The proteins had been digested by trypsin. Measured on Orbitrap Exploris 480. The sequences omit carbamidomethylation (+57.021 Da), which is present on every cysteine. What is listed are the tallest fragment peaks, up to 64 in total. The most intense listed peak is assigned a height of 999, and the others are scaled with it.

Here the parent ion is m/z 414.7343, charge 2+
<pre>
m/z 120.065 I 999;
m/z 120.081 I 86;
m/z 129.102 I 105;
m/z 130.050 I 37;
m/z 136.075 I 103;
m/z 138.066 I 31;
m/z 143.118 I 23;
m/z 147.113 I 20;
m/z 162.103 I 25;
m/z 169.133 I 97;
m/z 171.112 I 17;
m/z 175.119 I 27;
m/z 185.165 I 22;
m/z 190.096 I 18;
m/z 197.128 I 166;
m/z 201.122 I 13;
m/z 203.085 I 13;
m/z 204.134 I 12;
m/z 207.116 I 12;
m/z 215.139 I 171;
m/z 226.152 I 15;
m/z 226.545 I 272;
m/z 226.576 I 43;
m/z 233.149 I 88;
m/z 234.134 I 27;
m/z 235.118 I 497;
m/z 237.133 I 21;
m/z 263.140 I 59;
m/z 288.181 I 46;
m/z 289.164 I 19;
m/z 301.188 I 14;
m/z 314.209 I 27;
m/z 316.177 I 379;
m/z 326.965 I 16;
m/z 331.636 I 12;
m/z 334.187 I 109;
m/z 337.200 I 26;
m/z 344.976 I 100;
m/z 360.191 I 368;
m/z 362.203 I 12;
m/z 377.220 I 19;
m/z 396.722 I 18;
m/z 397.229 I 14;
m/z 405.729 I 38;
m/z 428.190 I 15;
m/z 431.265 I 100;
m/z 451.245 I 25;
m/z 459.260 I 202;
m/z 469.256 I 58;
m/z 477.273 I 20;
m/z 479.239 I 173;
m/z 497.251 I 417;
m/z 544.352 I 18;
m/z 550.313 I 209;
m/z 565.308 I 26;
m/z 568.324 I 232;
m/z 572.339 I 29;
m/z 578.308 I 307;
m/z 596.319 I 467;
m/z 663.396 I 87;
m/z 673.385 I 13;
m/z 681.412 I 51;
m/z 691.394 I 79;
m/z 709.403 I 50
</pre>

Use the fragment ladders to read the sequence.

Precursor m/z 414.7343 at 2+ works out to 827.454 Da neutral mass.

b series (read from the N-terminus; start 1.007, a proton):
b2 235.118: +234.111 = perhaps A + Y, or F + S, or H + P (order unknown)
b3 334.187: +99.069 = V
b4 497.251: +163.064 = Y
b5 596.319: +99.068 = V
b6 709.403: +113.084 = L/I
Spacing between the final b ion and MH+ minus water: 101.05 = T

So far the sequence reads <234.111>VYVLT, with masses in place of the unread parts. L stands for leucine or isoleucine, which have the same mass.

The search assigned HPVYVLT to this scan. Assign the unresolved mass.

234.111 = HP (calculated 234.112)
The peptide's calculated mass is 827.454 Da.

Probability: 0.99
Annotation: y1 at 120.07; Y immonium at 136.08; internal-PV-CO at 169.13; internal-PV at 197.13; y2-H2O at 215.14; y2 at 233.15; b2 at 235.12; internal-VY at 263.14; y3-H2O at 314.21; b3-H2O at 316.18; b3 at 334.19; internal-PVY at 360.19; p-H2O 2+ at 405.73; internal-PVYV at 459.26; a4 at 469.26; y4-H2O at 477.27; b4-H2O at 479.24; b4 at 497.25; a5 at 568.32; b5-H2O at 578.31; b5 at 596.32; y6-H2O at 673.39; a6 at 681.41; b6 at 709.40